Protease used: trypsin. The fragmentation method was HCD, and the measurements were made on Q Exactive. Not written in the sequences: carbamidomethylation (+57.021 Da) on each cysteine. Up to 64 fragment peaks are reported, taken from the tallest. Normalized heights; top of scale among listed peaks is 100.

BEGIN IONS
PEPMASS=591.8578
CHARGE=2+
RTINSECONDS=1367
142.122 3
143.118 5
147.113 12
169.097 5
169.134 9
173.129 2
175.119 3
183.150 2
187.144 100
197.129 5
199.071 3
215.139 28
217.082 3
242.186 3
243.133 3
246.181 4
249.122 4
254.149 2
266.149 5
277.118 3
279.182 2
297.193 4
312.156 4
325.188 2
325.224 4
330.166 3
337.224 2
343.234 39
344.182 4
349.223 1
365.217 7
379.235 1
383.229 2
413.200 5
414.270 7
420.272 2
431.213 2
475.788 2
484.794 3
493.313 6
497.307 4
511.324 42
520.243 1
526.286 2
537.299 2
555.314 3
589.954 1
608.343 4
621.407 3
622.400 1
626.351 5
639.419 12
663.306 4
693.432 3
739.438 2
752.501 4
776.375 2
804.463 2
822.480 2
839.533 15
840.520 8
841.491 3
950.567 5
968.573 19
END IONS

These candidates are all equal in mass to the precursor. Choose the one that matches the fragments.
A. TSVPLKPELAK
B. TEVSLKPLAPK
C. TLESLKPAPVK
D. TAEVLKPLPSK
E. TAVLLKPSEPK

Candidate C. The b and y ion matches total 1 for A, 2 for B, 14 for C, 2 for D and 1 for E.

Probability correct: 0.99
Identified fragments:
y1 147.113
y2 246.181
y3 343.234
y4 414.270
y5 511.324
y6 639.419
y7 752.501
y8 839.533
y8++ 420.272
y9 968.573
y9++ 484.794
b2 215.139
b3 344.182
b4 431.213
y3-H2O 325.224
y9-H2O 950.567
y9-H2O++ 475.788
b2-H2O 197.129
b4-H2O 413.200
b5-H2O 526.286
b8-H2O 822.480
a2 187.144
internal PA 169.097
internal ES-H2O 199.071
internal ES 217.082
internal LK 242.186
internal LE 243.133
internal PAP 266.149
internal KPA 297.193
internal LES-H2O 312.156
internal LES 330.166
internal PAPV 365.217